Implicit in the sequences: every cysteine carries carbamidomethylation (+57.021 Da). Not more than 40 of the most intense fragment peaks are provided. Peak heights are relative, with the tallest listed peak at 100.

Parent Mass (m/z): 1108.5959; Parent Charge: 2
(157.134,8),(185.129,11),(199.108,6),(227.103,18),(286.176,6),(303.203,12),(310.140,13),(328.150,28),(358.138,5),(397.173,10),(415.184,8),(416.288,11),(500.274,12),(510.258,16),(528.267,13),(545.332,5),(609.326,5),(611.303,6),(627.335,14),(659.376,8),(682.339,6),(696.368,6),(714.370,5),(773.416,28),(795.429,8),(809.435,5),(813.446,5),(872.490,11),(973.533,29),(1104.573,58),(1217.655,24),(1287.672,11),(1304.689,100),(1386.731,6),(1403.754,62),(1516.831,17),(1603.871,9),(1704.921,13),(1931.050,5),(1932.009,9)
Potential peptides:
* ALTPETSLVSIMTVNNEIGVK	99%
Modified residues: none | Theoretical neutral mass: 2215.1770 Da | Precursor error: +0.1 ppm | Cleavages seen: 16 of 20 | From protein: cysteine desulfurase (LOC113493504, A0A7E5VG99) | Taxon: Trichoplusia ni | Neutral mass: 2215.177 Da
Ion assignments:
157.13 → a(2)
185.13 → b(2)
199.11 → internal TP
227.10 → internal PE
286.18 → b(3)
303.20 → y(3)
310.14 → internal TPE-H2O
328.15 → internal TPE
358.14 → internal NNE
415.18 → internal PETS
416.29 → y(4)
528.27 → internal PETSL
545.33 → y(5)
609.33 → y(11) 2+
627.34 → internal PETSLV
659.38 → y(6)
682.34 → b(7)-H2O
773.42 → y(7)
795.43 → b(8)-H2O
813.45 → b(8)
872.49 → y(8)
973.53 → y(9)
1104.57 → y(10)
1217.66 → y(11)
1287.67 → y(12)-NH3
1304.69 → y(12)
1386.73 → y(13)-NH3
1403.75 → y(13)
1516.83 → y(14)
1603.87 → y(15)
1704.92 → y(16)

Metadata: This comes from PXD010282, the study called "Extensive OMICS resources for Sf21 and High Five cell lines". Species listed for the study: Spodoptera frugiperda and Trichoplusia ni. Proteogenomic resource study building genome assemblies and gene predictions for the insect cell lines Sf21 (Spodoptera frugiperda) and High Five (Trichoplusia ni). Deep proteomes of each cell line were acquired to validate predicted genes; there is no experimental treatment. Conditions of this sample: strain: High Five; material: cells; extract: tryptic peptides, high pH reversed-phase prefractionated; method: MaxQuant Andromeda peak list, HCD FTMS. The enzyme used for digestion was trypsin. Multiply charged fragments may be listed at their singly charged m/z, since the data were charge-deconvoluted.